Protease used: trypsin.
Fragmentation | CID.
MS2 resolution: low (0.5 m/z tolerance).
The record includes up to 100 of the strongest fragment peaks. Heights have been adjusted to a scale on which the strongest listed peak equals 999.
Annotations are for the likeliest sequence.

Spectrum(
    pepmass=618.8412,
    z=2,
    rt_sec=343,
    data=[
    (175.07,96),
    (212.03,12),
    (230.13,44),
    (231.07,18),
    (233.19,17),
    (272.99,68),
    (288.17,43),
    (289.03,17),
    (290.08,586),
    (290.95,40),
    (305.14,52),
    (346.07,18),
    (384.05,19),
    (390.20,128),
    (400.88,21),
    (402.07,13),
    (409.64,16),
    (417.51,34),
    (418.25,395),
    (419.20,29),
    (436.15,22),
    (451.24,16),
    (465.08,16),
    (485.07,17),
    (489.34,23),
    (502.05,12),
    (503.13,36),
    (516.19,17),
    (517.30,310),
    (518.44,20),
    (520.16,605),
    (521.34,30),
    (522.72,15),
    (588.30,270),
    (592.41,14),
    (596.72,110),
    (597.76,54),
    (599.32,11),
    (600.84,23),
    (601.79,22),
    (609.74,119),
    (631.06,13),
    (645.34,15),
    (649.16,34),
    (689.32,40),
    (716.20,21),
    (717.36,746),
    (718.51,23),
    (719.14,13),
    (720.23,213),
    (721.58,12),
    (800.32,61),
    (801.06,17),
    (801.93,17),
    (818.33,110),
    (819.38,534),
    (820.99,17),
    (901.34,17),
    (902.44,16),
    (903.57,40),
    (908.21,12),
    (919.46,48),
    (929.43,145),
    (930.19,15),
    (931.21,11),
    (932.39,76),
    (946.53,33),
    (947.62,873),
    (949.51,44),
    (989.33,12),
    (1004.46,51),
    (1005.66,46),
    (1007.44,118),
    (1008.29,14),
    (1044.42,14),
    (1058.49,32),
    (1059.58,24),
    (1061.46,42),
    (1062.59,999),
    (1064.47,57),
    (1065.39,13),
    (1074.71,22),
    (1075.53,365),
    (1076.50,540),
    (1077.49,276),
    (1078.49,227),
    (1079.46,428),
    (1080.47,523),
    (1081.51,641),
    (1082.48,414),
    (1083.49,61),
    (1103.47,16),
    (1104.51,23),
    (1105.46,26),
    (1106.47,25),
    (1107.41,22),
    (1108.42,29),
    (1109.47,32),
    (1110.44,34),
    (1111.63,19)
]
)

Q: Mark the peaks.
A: b7 (1062.59), b4 (717.36), y4 (520.16), y2 (290.08), y7 (819.38), b1 (418.25), b2 (517.30), b3 (588.30), y6 (720.23), b6-H2O (929.43), a1 (390.20), p-H2O^2+ (609.74), b5 (818.33), y1 (175.07), y2-NH3 (272.99), b5-H2O (800.32), a6 (919.46), y4-NH3 (503.13), y5 (649.16), y4 isotope (521.34), b4 isotope (718.51), a2 (489.34), b2 isotope (518.44)

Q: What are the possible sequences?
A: (itraq8)-LVAETEDR
Confidence: firm, 99%
Runners-up: none close

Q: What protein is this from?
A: Heat shock protein homolog SSE1 (SSE1, P32589), residues 563 to 570; the same sequence is also encoded elsewhere (other genes: 1).

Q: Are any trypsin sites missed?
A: Zero.